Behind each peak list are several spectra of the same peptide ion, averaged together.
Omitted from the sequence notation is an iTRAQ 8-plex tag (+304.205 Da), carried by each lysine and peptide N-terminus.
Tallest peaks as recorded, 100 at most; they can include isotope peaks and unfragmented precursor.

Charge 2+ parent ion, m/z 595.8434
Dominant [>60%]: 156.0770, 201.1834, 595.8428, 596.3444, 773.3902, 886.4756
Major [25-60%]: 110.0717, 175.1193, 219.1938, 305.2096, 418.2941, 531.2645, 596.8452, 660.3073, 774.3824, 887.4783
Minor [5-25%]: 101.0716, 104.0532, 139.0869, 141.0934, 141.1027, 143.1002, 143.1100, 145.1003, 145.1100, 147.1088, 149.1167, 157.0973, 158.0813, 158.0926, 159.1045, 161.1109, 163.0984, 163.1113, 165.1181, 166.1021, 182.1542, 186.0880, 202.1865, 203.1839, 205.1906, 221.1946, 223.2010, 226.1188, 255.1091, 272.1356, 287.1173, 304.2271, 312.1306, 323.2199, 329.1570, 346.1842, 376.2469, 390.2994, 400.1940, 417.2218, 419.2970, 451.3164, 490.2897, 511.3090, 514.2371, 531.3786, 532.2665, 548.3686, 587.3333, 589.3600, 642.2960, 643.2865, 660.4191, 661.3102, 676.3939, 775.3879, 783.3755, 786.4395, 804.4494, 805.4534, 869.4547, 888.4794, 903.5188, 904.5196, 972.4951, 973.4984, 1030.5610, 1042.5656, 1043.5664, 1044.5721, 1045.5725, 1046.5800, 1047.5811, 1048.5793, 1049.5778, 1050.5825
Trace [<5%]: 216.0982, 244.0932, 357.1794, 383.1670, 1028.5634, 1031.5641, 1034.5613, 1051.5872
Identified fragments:
- y1-NH3, 158.0926
- y1, 175.1193
- y2-NH3, 272.1356
- cleaved tag, 305.2096
- y3-NH3, 329.1570
- y3, 346.1842
- IEN internal, 357.1794
- a1, 390.2994
- y4-NH3, 400.1940
- y4, 417.2218
- b1, 418.2941
- b1 iso1, 419.2970
- y5-NH3, 514.2371
- y5, 531.2645
- b2, 531.3786
- y5 iso1, 532.2665
- p-NH3²⁺, 587.3333
- p²⁺, 595.8428
- p²⁺ iso1, 596.3444
- p²⁺ iso2, 596.8452
- y6-H2O, 642.2960
- y6-NH3, 643.2865
- y6, 660.3073
- b3, 660.4191
- y6 iso1, 661.3102
- y7, 773.3902
- y7 iso1, 774.3824
- y7 iso2, 775.3879
Possible peptides:
- IIENAGNR: 99%
Formula: C43[13C]7H87N16[15N]O16
Intensity explained: 35%
Protein: Bifunctional polymyxin resistance protein ArnA (arnA, P77398)
Protein positions: 550-557
Species: Escherichia coli
Order not shown by the fragments: G6-N7

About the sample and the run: The sample was obtained from Escherichia coli. Fragmentation was done with HCD.